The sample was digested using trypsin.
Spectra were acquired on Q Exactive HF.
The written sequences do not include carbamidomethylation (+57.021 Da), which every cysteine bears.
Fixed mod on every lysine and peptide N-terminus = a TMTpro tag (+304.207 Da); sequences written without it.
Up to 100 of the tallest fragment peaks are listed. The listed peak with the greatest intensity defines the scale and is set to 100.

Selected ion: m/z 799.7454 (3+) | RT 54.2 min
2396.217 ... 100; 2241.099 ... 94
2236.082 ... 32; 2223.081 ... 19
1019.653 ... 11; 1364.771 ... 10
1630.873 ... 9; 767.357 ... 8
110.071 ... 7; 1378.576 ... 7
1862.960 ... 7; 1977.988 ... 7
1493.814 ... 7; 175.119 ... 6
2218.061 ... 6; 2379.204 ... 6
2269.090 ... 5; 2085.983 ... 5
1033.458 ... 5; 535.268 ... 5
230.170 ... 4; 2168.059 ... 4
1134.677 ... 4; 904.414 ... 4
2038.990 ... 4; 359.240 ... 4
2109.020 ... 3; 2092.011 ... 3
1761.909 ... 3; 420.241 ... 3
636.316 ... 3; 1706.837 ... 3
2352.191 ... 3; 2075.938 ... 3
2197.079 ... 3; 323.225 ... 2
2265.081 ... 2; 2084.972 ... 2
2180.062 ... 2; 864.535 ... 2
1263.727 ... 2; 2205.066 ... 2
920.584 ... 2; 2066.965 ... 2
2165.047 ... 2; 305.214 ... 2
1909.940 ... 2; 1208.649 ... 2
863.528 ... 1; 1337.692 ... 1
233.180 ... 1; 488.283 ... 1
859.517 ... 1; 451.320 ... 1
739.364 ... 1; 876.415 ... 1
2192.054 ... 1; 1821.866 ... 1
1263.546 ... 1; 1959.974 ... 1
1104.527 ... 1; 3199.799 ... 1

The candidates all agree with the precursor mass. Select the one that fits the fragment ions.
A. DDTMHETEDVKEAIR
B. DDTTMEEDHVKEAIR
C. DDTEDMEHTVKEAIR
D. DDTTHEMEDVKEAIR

Answer A: DDTMHETEDVKEAIR.

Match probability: 0.99
Peak annotations: 110.071 H immonium | 175.119 y1 | 305.214 cleaved tag | 359.240 y3 | 420.241 b1 | 488.283 y4 | 535.268 b2 | 636.316 b3 | 739.364 a4 | 767.357 b4 | 876.415 a5 | 904.414 b5 | 920.584 y5 | 1019.653 y6 | 1033.458 b6 | 1134.677 y7 | 1263.546 b8 | 1263.727 y8 | 1364.771 y9 | 1378.576 b9 | 1493.814 y10 | 1630.873 y11 | 1761.909 y12 | 1862.960 y13 | 1909.940 b11 | 1959.974 y14-H2O | 1977.988 y14 | 2038.990 b12 | 2092.011 b13-H2O